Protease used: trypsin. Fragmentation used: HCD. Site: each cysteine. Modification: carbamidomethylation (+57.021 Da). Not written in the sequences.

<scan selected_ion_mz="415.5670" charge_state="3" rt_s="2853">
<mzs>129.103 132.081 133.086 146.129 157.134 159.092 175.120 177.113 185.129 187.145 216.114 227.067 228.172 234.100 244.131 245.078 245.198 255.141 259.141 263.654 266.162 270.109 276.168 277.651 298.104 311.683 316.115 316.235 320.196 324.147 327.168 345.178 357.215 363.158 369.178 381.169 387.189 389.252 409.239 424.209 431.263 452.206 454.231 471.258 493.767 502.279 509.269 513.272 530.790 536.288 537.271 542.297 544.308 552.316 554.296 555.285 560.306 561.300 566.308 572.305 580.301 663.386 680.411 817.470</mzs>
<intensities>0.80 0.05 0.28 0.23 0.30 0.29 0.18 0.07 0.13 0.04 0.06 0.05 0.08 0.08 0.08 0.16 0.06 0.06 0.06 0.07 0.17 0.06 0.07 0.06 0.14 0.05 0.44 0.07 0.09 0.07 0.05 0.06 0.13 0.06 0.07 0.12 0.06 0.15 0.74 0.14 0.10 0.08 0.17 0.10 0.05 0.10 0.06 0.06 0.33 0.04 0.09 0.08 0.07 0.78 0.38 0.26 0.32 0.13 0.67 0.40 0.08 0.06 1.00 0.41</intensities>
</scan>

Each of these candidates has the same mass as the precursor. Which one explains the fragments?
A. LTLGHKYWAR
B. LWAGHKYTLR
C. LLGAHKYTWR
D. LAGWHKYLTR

Best fit: D

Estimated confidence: 99%
Marked peaks: 175.120 is y1, 276.168 is y2, 389.252 is y3, 552.316 is y4, 680.411 is y5, 817.470 is y6, 409.239 is y6++, 502.279 is y7++, 530.790 is y8++, 566.308 is y9++, 185.129 is b2, 259.141 is y2-NH3, 663.386 is y5-NH3, 493.767 is y7-NH3++, 157.134 is a2, 266.162 is HK internal, 324.147 is WH internal, 381.169 is GWH internal, 452.206 is AGWH internal, 159.092 is immonium W